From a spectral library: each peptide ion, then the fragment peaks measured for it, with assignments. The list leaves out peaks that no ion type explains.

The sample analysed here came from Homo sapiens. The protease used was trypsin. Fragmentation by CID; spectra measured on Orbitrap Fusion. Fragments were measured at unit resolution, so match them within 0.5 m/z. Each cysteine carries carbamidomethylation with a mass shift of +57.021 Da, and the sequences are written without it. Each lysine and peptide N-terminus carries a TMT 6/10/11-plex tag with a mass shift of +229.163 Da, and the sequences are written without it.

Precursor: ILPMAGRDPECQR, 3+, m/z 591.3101
343.29 6 b1
456.38 15 b2
485.01 13 b7++
542.47 100 b8++
585.32 19 prec-H2O+++
655.52 25 b10++
658.84 9 y11++
684.37 9 b4
689.26 58 y5
690.24 15 y5 M+1
715.48 11 y12++
735.64 11 b11++
799.59 17 b12++
804.22 4 y6
Match probability: 99%